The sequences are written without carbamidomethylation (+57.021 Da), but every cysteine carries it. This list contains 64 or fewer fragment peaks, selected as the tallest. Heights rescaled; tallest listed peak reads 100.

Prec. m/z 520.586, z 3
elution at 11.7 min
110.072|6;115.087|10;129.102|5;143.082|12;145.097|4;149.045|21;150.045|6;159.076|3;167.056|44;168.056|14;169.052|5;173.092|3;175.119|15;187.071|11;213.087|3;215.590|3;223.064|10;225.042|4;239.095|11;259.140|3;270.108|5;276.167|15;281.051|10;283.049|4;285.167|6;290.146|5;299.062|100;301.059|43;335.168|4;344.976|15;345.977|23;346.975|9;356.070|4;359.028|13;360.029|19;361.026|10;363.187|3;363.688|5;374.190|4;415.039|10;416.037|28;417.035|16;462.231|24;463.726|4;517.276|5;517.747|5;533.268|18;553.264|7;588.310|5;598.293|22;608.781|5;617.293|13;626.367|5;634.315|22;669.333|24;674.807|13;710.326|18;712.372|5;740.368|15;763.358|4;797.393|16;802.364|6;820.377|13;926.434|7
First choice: RQPTDAAGETAGETR
Conf.: 0.99
PTMs: none; Molecular formula: C61H102N22O26; Backbone bonds with an ion: 10 of 14; Source protein: Phosphatidylglycerol--prolipoprotein diacylglyceryl transferase (lgt, Q0RFY2); Residues: 283-297; Order not shown by the fragments: R1-Q2, P3-D5, G12-E13
Fragment assignments: y1 at 175.119; y2-NH3 at 259.140; y2 at 276.167; b2 at 285.167; b6(2+) at 335.168; y4 at 462.231; y5 at 533.268; b5 at 598.293; y6-NH3 at 617.293; y6 at 634.315; b6 at 669.333; a7 at 712.372; b7 at 740.368; y7 at 763.358; b8 at 797.393; y8-H2O at 802.364; y8 at 820.377; b9 at 926.434

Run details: organism=Frankia alni ACN14a. Recorded for this sample: strain: ACN14a. Cleavage enzyme: trypsin. Measured on Q Exactive.